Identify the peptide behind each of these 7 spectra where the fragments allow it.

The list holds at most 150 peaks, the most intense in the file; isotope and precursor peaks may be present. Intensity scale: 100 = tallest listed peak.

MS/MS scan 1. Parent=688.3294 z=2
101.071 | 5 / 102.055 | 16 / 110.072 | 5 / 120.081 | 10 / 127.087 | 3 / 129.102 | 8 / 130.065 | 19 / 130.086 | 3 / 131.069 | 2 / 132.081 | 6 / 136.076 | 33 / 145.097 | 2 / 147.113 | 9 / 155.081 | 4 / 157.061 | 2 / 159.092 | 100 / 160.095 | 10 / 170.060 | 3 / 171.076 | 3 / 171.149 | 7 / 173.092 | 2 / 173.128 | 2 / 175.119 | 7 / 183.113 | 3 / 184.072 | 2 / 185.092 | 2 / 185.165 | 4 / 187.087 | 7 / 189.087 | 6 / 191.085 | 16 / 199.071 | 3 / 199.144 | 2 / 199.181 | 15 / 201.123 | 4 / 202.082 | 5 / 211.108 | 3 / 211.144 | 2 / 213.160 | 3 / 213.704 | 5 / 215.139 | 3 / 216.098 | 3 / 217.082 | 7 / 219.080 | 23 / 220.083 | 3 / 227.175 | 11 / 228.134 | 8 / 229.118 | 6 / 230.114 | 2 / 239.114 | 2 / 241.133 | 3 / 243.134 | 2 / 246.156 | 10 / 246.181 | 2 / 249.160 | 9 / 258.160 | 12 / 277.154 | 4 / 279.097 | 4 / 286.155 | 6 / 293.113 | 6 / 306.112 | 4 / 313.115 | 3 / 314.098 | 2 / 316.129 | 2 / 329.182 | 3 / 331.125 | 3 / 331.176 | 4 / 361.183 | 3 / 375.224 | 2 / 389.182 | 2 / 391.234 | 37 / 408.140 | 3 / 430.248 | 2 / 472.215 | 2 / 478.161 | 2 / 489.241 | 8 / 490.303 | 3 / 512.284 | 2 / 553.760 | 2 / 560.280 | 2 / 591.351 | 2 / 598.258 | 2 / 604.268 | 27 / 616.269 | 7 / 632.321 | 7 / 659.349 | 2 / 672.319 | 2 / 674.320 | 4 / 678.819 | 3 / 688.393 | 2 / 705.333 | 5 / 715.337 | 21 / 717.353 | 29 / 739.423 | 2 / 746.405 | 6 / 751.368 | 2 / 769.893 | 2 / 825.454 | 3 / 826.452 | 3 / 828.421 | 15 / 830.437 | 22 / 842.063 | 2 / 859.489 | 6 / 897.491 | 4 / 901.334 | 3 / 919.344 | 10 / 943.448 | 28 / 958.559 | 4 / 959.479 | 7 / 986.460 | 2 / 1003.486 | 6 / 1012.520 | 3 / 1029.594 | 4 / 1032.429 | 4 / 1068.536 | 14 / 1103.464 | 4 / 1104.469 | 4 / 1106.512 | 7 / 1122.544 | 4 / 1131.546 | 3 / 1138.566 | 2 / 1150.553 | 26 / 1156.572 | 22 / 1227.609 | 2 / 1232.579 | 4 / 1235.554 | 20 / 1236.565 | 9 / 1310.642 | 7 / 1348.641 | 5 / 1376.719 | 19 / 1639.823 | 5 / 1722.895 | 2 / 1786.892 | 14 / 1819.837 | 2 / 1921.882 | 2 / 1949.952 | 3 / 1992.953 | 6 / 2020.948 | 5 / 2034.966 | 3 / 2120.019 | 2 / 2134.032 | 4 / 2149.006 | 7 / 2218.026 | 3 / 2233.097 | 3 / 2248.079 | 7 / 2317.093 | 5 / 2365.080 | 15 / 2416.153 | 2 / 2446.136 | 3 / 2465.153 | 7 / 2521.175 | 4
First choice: M(ox)ASGDASFTVPFK as its M+2 isotope [55%]
Peak assignments:
391.234: y3
219.080: b2
191.085: a2
1068.536: y10
120.081: Imm-F
147.113: y1
129.102: y1-H2O
155.081: b2-CH4SO
306.112: b3
277.154: y2-NH3
130.086: y1-NH3
220.083: b2 isotope
826.452: y7 isotope
490.303: y4
825.454: y7
591.351: y5
478.161: b5

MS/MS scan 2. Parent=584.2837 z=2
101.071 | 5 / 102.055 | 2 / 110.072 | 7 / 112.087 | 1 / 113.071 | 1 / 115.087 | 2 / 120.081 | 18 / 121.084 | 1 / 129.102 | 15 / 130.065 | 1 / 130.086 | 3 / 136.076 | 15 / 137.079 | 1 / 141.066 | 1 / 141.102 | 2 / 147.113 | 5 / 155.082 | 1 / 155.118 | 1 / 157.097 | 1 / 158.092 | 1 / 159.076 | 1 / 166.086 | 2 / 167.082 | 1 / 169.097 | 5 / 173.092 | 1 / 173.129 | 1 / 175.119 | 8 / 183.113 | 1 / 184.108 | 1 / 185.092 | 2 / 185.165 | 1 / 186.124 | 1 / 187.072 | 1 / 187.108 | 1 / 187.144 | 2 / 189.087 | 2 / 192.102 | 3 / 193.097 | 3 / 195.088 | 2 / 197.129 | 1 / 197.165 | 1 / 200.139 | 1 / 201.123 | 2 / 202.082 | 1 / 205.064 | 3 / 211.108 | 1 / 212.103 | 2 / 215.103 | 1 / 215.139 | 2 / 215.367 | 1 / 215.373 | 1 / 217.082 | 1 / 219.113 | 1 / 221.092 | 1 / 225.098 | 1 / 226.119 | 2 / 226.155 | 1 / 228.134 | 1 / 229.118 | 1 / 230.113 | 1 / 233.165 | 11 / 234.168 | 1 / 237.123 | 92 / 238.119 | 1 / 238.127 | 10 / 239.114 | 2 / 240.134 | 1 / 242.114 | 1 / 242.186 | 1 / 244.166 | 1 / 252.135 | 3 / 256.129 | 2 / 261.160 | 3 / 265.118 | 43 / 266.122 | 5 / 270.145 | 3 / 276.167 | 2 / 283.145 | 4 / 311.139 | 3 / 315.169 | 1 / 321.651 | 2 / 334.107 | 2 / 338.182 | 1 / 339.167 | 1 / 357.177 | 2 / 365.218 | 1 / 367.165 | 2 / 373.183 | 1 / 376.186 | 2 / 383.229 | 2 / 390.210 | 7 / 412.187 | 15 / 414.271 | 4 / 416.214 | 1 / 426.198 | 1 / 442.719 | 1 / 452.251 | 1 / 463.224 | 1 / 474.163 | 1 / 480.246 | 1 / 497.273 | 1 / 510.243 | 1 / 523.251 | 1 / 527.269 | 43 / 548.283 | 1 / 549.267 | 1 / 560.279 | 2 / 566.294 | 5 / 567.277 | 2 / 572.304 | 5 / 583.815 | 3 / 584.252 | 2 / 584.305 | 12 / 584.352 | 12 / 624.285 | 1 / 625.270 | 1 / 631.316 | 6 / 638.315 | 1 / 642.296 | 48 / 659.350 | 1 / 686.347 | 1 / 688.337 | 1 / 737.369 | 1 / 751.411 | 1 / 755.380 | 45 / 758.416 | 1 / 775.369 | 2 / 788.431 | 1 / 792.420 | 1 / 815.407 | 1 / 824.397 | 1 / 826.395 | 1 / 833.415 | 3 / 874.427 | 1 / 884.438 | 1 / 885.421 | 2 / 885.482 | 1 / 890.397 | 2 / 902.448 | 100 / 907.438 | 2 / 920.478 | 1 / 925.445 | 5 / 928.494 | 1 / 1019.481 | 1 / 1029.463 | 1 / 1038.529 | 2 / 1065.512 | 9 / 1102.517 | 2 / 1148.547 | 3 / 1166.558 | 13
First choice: TYFIDHNTR as its M+1 isotope [99%]
Modified residues: none
Bonds covered: 8 of 8
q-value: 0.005
Peak assignments:
902.448: y7
237.123: a2
642.296: y5
755.380: y6
527.269: y4
265.118: b2
120.081: Imm-F
412.187: b3
136.076: Imm-Y
1166.558: parent
233.165: internal FI-CO
238.127: a2 isotope
1065.512: y8
175.119: y1
110.072: Imm-H
390.210: y3
266.122: b2 isotope
283.145: internal YF-CO
311.139: internal YF
261.160: internal FI
276.167: y2
376.186: internal FID
885.421: y7-NH3
201.123: internal ID-CO
321.651: y5++
625.270: y5-NH3
234.168: internal FI-CO isotope
884.438: y7-H2O
510.243: y4-NH3
137.079: Imm-Y isotope
121.084: Imm-F isotope
373.183: y3-NH3
112.087: Imm-R-NH3
442.719: y7-H2O++
737.369: y6-H2O
624.285: y5-H2O
229.118: internal ID
158.092: y1-NH3

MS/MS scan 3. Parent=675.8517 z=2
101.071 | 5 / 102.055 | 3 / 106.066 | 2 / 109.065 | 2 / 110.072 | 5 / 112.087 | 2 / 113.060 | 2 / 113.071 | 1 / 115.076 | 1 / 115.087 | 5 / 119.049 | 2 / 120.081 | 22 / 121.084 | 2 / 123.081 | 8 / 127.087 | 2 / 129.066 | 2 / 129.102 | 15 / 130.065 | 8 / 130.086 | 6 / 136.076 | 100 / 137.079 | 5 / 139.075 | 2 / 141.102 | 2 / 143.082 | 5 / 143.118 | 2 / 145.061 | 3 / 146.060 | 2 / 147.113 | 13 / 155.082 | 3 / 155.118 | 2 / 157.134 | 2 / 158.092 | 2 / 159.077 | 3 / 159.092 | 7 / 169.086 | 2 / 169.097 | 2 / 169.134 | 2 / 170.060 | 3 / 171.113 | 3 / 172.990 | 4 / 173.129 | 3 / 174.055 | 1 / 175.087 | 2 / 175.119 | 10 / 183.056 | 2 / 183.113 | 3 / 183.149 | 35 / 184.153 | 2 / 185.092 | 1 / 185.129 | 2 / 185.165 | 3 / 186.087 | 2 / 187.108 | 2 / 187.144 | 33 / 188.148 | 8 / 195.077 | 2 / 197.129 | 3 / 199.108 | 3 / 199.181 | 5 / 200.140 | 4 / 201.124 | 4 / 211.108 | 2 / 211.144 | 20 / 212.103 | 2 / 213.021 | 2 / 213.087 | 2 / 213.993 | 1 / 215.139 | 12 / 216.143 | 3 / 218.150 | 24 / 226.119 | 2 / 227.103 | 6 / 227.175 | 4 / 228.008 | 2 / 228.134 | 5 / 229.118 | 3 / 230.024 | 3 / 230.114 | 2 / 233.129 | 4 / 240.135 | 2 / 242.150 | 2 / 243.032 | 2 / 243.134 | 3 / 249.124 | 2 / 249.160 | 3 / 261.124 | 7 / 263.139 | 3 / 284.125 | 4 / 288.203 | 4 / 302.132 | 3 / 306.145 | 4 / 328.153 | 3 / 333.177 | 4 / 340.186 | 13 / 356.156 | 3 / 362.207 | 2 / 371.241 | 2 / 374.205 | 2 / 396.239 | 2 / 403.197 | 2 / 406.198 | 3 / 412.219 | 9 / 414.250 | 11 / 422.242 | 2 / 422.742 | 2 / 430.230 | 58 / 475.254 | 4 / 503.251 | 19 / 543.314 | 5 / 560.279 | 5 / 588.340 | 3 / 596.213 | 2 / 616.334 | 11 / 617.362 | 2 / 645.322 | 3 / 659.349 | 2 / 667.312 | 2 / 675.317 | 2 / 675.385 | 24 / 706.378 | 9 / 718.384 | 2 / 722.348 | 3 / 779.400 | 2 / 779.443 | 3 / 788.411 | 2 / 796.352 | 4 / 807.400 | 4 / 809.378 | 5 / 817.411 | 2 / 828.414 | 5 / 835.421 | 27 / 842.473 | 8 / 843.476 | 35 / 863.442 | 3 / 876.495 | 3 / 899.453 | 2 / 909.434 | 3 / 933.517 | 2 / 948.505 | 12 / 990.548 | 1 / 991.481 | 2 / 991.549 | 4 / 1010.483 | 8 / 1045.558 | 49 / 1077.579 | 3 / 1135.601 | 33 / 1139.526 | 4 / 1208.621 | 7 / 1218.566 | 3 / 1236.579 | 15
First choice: AAYPIEYIPN(deam)AK [99%]
Modified residues: deamidation on N10
Precursor mass error: +1.6 ppm
Bonds covered: 10 of 11
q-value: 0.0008
Peak assignments:
136.076: Imm-Y
430.230: y4
1045.558: y9
835.421: y7
218.150: y2
503.251: internal YPIE
129.102: y1-H2O
147.113: y1
340.186: internal PIE
948.505: y8
616.334: internal PIEYI
706.378: y6
412.219: y4-H2O
1208.621: y10
130.086: y1-NH3
143.082: b2
115.087: a2
137.079: Imm-Y isotope
543.314: y5
306.145: b3
200.140: y2-H2O
333.177: y3
201.124: y2-NH3
284.125: internal PN(deam)A
102.055: Imm-E
406.198: internal IEY
645.322: b6
817.411: y7-H2O
374.205: internal YPI
403.197: b4

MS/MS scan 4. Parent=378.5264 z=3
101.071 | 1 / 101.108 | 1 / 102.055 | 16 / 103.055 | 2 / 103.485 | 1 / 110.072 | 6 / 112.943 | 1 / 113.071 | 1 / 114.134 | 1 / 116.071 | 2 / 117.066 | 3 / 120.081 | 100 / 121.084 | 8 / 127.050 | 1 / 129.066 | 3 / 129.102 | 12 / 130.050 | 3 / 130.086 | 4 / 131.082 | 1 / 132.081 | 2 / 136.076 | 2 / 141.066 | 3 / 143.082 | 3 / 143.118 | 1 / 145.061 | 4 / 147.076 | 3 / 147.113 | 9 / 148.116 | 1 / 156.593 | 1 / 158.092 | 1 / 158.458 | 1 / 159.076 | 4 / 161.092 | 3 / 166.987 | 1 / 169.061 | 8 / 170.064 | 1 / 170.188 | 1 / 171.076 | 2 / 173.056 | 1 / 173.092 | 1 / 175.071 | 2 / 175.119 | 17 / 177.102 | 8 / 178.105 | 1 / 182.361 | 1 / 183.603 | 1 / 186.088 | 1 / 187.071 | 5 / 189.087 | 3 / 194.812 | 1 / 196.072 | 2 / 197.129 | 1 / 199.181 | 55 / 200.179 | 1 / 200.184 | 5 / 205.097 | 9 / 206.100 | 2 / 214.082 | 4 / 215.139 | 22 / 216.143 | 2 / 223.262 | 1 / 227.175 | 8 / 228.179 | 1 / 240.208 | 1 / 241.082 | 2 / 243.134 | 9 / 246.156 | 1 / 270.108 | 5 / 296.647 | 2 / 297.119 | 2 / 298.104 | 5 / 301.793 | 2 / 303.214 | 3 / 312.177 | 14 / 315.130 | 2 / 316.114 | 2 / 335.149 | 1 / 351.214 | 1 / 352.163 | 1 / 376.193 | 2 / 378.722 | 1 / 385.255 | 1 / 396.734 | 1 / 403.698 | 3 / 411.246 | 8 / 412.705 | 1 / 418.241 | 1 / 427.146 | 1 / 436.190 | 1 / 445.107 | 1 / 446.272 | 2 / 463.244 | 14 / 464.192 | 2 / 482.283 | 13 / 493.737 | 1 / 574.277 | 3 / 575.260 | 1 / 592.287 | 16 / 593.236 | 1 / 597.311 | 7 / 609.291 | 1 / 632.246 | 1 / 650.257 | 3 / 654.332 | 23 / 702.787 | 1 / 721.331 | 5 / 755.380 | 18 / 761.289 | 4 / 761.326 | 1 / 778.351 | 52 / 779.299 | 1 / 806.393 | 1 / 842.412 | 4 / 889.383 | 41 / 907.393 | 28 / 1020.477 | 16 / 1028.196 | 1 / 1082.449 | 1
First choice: ILEE(cam)KC(cam)ER [45%] / ILE(cam)EKC(cam)ER [30%]
These differ only in where the modification sits.
Peak assignments for the leading candidate:
199.181: a2
778.351: y5
889.383: y6-H2O
907.393: y6
175.119: y1
1020.477: y7
102.055: Imm-E
592.287: y4
227.175: b2
200.184: a2 isotope
574.277: y4-H2O
464.192: y3
296.647: y4++
228.179: b2 isotope
761.326: y5-NH3
101.108: Imm-K
575.260: y4-NH3
158.092: y1-NH3

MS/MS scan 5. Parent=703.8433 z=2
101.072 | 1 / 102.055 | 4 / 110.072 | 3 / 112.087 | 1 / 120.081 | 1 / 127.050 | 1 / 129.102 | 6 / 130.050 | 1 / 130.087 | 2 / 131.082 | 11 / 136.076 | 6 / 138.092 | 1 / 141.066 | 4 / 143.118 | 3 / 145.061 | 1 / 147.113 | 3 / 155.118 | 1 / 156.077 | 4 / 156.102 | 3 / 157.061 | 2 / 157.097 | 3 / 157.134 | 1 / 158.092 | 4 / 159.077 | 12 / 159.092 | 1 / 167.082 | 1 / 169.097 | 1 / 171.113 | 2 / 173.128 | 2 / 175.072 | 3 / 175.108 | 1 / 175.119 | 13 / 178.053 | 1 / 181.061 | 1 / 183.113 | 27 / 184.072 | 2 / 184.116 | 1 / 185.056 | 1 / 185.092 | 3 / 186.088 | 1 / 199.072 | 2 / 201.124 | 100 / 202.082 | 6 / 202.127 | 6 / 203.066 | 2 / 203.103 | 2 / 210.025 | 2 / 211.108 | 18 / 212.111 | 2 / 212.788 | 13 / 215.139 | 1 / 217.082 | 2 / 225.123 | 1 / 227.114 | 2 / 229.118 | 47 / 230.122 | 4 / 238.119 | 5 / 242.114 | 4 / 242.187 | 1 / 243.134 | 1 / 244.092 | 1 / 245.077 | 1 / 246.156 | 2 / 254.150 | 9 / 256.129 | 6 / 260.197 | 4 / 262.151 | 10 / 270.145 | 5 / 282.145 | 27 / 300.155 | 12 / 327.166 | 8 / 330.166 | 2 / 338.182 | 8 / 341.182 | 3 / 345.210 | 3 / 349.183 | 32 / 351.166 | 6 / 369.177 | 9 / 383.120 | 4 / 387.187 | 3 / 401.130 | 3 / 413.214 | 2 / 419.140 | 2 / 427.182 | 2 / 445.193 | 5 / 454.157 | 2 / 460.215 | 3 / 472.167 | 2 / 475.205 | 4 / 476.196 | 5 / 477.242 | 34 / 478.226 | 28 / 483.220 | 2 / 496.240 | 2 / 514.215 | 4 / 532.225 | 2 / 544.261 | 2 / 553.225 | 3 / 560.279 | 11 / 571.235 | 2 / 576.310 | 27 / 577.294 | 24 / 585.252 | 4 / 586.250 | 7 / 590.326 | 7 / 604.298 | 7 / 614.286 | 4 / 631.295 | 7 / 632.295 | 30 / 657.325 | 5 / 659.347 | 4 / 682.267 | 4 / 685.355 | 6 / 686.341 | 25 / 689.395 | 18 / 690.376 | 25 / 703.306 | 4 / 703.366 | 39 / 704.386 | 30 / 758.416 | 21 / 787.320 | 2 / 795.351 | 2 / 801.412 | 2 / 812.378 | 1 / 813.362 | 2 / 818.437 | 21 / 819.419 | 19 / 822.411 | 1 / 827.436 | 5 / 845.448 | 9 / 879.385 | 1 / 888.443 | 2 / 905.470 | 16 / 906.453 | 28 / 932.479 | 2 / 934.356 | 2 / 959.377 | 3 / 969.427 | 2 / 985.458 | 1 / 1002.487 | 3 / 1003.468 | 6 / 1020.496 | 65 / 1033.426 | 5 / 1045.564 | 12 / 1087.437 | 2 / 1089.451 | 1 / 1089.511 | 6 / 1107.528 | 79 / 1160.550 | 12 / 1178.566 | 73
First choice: EVASN(deam)SELVQSSR [70%] / EVASNSELVQ(deam)SSR [25%]
These differ only in where the modification sits.
Peak assignments for the leading candidate:
201.124: a2
1107.528: y10
1178.566: y11
1020.496: y9
229.118: b2
477.242: y4
349.183: y3
282.145: b3-H2O
576.310: y5
818.437: y7
211.108: b2-H2O
689.395: y6
905.470: y8
175.119: y1
1160.550: y11-H2O
159.077: internal AS
300.155: b3
131.082: internal AS-CO
262.151: y2
369.177: b4-H2O
1089.511: y10-H2O
202.127: a2 isotope
1003.468: y9-NH3
445.193: internal N(deam)SEL
102.055: a1
141.066: internal AS-H2O
230.122: b2 isotope
158.092: y1-NH3
387.187: b4
460.215: y4-NH3
175.072: internal SS
1002.487: y9-H2O
143.118: internal VA-CO
157.061: internal SS-H2O
330.166: internal SEL
801.412: y7-NH3
571.235: b6-H2O
813.362: b8-H2O
217.082: internal SE
888.443: y8-NH3
419.140: internal SN(deam)SE
171.113: internal VA
212.111: b2-H2O isotope
203.066: internal SN(deam)
199.072: internal SE-H2O
225.123: internal EL-H2O
243.134: internal EL
215.139: internal EL-CO
112.087: Imm-R-NH3
101.072: Imm-Q
185.056: internal SN(deam)-H2O

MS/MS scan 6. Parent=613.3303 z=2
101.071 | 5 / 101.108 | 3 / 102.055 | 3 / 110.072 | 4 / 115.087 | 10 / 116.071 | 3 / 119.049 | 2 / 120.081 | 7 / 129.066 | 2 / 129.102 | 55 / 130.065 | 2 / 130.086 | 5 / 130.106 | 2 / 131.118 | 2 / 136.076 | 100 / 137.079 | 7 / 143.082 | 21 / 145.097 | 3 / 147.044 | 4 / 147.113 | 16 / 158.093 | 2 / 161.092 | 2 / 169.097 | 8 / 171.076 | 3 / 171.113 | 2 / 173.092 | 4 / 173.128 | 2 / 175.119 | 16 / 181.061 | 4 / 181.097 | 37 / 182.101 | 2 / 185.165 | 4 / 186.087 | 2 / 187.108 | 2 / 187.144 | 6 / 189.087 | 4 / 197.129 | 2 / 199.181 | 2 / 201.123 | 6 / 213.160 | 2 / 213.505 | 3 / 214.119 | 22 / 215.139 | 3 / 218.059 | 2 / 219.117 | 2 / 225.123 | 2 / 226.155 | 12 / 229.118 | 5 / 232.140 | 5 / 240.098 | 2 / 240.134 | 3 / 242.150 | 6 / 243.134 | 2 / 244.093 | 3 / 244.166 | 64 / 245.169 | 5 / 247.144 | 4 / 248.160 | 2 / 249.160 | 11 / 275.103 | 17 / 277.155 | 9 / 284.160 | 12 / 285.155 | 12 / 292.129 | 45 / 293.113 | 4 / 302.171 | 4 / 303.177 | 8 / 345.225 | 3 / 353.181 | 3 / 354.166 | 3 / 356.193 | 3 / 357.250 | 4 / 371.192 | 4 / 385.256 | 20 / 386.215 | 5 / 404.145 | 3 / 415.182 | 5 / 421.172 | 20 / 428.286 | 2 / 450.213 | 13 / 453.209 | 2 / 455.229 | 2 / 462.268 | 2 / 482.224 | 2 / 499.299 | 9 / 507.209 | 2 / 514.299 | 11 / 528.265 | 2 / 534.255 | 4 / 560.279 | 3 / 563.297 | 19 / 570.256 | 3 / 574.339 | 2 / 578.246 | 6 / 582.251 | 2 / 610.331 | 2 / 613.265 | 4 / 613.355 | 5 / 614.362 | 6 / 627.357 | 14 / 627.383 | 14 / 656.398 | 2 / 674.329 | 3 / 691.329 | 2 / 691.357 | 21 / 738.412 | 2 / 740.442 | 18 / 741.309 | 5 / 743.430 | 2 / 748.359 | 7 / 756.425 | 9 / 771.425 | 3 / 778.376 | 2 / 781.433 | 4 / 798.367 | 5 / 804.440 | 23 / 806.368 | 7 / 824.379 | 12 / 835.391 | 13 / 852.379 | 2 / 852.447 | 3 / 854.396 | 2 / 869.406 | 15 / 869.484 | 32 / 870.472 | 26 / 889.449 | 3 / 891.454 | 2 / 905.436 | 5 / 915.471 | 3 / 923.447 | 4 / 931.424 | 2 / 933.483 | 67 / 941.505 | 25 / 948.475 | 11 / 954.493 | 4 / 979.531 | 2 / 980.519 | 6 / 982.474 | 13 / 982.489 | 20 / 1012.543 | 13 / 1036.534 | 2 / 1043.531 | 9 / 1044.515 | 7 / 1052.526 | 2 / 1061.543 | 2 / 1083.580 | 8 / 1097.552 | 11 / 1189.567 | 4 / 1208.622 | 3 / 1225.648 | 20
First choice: KYYDEVAIPK [90%]
Modified residues: none
Precursor mass error: +5.7 ppm
Bonds covered: 7 of 9
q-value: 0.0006
Cleavage: one end was not made by the enzyme
Peak assignments:
136.076: Imm-Y
244.166: y2
129.102: y1-H2O
1225.648: parent
982.489: b8
147.113: y1
869.406: b7
226.155: y2-H2O
1097.552: y9
137.079: Imm-Y isotope
798.367: b6
386.215: y7++
415.182: internal DEVA
130.086: y1-NH3
245.169: y2 isotope
954.493: a8
357.250: y3
101.108: a1
570.256: b4
102.055: Imm-E
771.425: y7
656.398: y6
852.379: b7-NH3
507.209: internal YDEV
130.106: y1-H2O isotope
428.286: y4
455.229: b3

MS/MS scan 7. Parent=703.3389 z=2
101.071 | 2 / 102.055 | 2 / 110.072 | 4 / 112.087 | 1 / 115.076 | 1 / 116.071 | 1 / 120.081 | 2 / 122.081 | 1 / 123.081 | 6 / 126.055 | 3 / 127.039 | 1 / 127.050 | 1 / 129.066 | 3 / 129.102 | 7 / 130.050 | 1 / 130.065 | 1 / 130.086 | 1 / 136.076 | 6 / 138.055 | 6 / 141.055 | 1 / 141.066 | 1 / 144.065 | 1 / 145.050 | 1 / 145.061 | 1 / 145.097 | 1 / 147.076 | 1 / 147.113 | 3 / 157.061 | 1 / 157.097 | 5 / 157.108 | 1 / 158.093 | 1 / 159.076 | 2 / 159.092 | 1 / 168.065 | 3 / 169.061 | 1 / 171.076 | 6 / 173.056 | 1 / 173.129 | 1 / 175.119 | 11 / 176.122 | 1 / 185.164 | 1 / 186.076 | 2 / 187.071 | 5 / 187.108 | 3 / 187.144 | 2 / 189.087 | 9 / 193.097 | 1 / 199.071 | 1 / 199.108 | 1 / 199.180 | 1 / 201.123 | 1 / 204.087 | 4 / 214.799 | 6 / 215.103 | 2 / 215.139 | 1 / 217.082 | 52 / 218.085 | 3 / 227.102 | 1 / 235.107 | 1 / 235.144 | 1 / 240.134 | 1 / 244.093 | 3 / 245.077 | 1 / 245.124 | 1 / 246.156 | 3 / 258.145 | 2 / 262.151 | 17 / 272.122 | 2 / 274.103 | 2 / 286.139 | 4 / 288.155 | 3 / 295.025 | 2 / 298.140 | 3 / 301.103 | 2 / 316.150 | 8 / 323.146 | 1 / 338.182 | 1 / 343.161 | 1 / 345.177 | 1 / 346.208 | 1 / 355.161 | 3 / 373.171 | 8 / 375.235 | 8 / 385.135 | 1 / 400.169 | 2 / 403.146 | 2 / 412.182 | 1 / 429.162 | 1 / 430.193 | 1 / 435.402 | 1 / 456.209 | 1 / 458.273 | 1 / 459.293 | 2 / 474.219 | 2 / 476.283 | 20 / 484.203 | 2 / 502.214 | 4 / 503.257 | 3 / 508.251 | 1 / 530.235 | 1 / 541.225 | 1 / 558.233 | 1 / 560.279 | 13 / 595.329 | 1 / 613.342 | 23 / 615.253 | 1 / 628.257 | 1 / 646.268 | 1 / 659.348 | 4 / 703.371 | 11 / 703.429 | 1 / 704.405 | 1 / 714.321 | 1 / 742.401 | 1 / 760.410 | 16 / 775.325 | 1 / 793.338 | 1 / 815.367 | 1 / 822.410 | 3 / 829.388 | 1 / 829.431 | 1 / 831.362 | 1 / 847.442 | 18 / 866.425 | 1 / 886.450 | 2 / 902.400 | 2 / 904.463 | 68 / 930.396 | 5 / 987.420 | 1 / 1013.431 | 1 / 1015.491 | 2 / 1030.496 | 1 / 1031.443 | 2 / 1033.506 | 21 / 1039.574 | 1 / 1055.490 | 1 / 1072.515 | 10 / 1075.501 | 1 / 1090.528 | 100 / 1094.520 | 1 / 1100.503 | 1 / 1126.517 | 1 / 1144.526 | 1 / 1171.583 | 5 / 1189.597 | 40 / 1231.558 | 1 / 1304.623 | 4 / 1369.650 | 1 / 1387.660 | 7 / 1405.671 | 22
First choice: TDVGEGSFHTISR [75%]
Peak assignments:
1090.528: y10
904.463: y8
217.082: b2
1189.597: y11
613.342: y5
1405.671: parent
1033.506: y9
476.283: y4
847.442: y7
262.151: y2
760.410: y6
175.119: y1
1072.515: y10-H2O
189.087: a2
316.150: b3
375.235: y3
373.171: b4
129.102: internal VG-CO
187.071: internal GE
1171.583: y11-H2O
157.097: internal VG
930.396: b9
502.214: b5
1304.623: y12
286.139: internal VGE
110.072: Imm-H
218.085: b2 isotope
355.161: b4-H2O
187.108: internal DV-CO
244.093: internal GEG
288.155: a3
298.140: b3-H2O
886.450: y8-H2O
102.055: Imm-E
272.122: internal DVG
902.400: a9
215.103: internal DV
474.219: a5
1031.443: b10
187.144: internal TI-CO
274.103: internal EGS
484.203: b5-H2O
159.076: internal GE-CO
120.081: Imm-F
1015.491: y9-H2O
628.257: b7-H2O
201.123: internal IS
158.093: y1-NH3
458.273: y4-H2O
215.139: internal TI
112.087: Imm-R-NH3
541.225: b6-H2O
646.268: b7
775.325: b8-H2O
343.161: internal VGEG
173.129: internal IS-CO
508.251: y9-H2O++
199.071: b2-H2O
345.177: a4
1144.526: b11
829.431: y7-H2O
1126.517: b11-H2O
145.061: internal GS
1013.431: b10-H2O
742.401: y6-H2O
127.050: internal GS-H2O
595.329: y5-H2O
1231.558: b12
169.061: internal GE-H2O
235.107: internal SF
157.108: y1-H2O
793.338: b8
245.124: y2-NH3
176.122: y1 isotope

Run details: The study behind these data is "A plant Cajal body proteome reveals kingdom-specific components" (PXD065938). The sample comes from Nicotiana benthamiana. Enzymatic digestion was performed using trypsin. The peak lists were processed by MaxQuant, which moves fragments of known charge to their 1+ m/z.